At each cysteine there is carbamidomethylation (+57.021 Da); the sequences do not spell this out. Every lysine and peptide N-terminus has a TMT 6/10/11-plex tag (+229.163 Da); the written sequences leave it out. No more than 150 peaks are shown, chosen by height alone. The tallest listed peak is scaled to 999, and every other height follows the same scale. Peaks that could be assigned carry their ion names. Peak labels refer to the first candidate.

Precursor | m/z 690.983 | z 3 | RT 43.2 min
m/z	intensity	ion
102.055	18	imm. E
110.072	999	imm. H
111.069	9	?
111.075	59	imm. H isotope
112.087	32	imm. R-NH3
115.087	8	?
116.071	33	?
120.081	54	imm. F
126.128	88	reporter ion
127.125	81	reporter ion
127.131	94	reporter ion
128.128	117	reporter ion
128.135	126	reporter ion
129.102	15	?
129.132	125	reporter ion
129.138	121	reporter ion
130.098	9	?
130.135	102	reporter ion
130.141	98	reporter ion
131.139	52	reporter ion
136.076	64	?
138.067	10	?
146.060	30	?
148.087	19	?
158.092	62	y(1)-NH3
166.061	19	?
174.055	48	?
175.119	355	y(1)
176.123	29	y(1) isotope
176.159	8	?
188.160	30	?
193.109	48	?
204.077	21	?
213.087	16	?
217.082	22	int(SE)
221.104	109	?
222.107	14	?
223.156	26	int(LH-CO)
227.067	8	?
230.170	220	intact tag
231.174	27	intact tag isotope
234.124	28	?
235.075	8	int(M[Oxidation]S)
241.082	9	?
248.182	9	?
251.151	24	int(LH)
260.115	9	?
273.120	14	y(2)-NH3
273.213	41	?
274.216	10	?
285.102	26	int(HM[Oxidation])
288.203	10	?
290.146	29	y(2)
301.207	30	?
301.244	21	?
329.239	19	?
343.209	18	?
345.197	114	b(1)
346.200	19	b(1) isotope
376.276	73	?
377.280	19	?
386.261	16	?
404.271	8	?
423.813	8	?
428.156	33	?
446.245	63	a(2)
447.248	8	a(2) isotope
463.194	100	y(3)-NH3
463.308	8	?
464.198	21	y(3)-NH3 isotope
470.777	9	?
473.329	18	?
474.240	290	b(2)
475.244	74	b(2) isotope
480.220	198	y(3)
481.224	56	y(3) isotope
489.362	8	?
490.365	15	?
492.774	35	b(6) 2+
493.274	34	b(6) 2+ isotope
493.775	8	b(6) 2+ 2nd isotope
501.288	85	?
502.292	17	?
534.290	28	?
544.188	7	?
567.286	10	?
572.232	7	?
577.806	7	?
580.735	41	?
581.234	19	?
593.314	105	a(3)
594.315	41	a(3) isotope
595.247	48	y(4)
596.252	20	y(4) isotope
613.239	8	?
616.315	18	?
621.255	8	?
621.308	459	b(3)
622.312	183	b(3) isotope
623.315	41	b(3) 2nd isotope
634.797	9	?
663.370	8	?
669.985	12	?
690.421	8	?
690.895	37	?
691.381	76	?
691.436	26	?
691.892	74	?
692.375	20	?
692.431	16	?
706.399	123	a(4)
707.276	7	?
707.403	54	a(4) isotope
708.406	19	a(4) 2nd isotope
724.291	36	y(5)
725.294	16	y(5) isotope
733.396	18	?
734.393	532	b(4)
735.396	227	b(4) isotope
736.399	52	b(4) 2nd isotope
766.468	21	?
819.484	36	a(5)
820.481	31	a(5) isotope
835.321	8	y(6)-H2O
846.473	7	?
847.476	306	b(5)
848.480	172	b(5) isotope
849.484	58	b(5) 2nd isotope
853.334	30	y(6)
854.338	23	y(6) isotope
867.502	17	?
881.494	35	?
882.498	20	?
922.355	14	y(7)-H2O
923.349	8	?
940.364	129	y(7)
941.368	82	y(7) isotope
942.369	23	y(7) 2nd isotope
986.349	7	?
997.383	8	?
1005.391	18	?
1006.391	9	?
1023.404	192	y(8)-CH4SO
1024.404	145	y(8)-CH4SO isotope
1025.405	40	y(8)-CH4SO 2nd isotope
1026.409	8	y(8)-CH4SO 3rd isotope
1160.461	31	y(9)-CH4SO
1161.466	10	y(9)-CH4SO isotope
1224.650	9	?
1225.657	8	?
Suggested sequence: DEFLLHM[Oxidation]SEEDW[Trp->Kynurenin]DR (90%)
Modified residues: oxidation on M7 and oxidation to kynurenine on W12
Matched intensity: 81%
Bond coverage: 13 of 13
Species: Mus musculus
Precursor neutral mass: 2069.927 Da

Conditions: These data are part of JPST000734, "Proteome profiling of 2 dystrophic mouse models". Sample organism: Mus musculus. Recorded for this sample: strain: C57BL/6 background; material: tibialis anterior muscle; health: mixed: healthy and Duchenne muscular dystrophy models; multiplexed genotypes: wild type, mdx, mdx52 (3 mice each); fraction: IEF fraction 14. Protease used: trypsin. The peptide ions were fragmented by HCD; the mass spectrometer was Q Exactive.